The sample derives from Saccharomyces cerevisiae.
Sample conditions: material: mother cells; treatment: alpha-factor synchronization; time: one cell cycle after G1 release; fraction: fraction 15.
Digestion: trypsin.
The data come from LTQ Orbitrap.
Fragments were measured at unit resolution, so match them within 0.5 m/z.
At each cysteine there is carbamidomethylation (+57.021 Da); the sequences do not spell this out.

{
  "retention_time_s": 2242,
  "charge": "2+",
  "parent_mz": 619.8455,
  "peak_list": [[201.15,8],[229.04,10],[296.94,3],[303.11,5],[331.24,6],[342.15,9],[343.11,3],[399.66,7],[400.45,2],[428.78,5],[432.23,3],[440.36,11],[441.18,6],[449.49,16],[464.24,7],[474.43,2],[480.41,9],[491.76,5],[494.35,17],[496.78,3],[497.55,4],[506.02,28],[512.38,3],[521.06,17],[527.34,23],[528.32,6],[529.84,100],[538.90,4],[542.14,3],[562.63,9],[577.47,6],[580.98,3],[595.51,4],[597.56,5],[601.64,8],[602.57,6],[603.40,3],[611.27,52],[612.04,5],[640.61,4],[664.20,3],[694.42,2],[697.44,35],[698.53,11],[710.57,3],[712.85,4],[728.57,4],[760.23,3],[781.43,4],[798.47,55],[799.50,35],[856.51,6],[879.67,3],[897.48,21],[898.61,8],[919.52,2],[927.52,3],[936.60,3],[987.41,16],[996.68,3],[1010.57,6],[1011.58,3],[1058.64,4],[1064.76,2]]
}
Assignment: DILVTGISHQR, 99%
Modified residues: none
Calculated mass: 1237.6779 Da
Error: -1.2 ppm
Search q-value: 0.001
Protein match: THO complex subunit 2 (THO2, P53552)
Location: 992-1002
Organism: Saccharomyces cerevisiae
Observed mass: 1237.676 Da
Residues the ladder does not order: G6-I7
Annotation: 201.15 a2 | 229.04 b2 | 303.11 y2 | 342.15 b3 | 440.36 y3 | 449.49 y8(2+) | 506.02 y9(2+) | 527.34 y4 | 528.32 y4 iso1 | 562.63 y10(2+) | 611.27 precursor-18(2+) | 694.42 b7-18 | 697.44 y6 | 698.53 y6 iso1 | 798.47 y7 | 897.48 y8 | 898.61 y8 iso1 | 936.60 b9 | 1010.57 y9 | 1011.58 y9 iso1 | 1064.76 b10